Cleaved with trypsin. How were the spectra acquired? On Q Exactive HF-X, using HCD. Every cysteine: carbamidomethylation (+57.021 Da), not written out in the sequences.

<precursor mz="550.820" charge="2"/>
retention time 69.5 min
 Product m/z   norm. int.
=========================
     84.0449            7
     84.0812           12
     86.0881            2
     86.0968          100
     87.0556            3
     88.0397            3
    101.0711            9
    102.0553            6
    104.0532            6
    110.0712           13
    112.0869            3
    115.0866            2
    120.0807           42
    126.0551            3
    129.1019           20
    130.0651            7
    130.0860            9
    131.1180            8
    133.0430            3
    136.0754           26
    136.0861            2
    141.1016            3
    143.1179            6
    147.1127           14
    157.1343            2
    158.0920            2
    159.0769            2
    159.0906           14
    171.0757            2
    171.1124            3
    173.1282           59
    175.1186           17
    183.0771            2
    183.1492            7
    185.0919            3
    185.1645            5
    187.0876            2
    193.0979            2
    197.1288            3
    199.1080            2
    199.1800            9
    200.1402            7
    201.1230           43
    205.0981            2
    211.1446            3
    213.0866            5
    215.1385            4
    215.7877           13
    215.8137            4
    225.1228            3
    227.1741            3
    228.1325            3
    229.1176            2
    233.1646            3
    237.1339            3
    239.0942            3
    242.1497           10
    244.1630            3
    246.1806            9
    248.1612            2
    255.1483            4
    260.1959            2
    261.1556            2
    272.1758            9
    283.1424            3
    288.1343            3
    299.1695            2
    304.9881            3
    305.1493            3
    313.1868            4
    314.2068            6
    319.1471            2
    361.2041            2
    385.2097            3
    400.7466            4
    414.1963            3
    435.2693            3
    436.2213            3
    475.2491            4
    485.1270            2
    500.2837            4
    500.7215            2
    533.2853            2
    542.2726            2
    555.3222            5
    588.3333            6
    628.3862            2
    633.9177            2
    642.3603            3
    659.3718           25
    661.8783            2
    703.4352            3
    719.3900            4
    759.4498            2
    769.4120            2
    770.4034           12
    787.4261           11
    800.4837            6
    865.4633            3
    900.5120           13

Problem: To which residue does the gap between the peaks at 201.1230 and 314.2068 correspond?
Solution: With a residue mass of 113.0841, leucine or isoleucine (L/I) matches the gap of 113.0838.

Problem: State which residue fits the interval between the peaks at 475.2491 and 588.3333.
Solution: The residue matching the gap of 113.0842 is leucine or isoleucine (L/I), residue mass 113.0841.

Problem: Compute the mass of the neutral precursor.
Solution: The calculation (m/z − 1.00728) × 2 returns 1099.625 Da.

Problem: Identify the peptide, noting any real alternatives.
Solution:
  SLLQALNDVK | 0.99

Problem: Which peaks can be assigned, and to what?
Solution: y1+ (147.1127), y2+ (246.1806), y3+ (361.2041), y4+ (475.2491), y5+ (588.3333), y6+ (659.3718), y7+ (787.4261), y8+ (900.5120), b2+ (201.1230), b3+ (314.2068), y1-H2O+ (129.1019), y1-NH3+ (130.0860), y7-H2O+ (769.4120), y7-NH3+ (770.4034), y7-H2O++ (385.2097), a2+ (173.1282), int(LL-CO) (199.1800), int(LN-CO) (200.1402), int(LL) (227.1741), int(LN) (228.1325), int(LQ) (242.1497), int(ALN) (299.1695), int(LQA) (313.1868), int(ALND) (414.1963), immonium Q-NH3 (84.0449), immonium K-NH3 (84.0812), immonium L/I (86.0968), immonium N (87.0556), immonium D (88.0397), immonium Q (101.0711)

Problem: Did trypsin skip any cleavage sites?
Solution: No.